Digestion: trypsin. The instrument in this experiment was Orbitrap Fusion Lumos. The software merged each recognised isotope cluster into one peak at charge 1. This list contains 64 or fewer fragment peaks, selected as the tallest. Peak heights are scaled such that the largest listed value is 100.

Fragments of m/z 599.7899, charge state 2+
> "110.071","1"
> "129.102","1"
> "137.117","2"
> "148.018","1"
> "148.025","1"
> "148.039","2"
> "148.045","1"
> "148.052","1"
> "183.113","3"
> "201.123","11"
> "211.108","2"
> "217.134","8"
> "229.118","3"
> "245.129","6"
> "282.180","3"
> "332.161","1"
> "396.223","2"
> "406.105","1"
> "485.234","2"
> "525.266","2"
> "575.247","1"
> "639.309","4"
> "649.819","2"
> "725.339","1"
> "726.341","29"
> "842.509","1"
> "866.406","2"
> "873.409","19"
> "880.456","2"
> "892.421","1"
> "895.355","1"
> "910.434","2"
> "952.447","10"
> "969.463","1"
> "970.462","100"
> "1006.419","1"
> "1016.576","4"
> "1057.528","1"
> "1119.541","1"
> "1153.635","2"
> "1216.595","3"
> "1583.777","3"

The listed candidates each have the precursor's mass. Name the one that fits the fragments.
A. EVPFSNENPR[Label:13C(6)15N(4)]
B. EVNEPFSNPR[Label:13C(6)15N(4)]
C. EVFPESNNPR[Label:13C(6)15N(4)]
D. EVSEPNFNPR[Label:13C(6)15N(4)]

EVPFSNENPR[Label:13C(6)15N(4)], candidate A.

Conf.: 99%
Annotation: 970.46 (y(8)), 726.34 (y(6)), 873.41 (y(7)), 201.12 (a(2)), 952.45 (y(8)-18), 217.13 (internal-PF-28), 245.13 (internal-PF), 639.31 (y(5)), 282.18 (y(2)), 229.12 (b(2)), 396.22 (y(3)), 525.27 (y(4)), 211.11 (b(2)-18), 332.16 (internal-PFS), 575.25 (internal-PFSNE)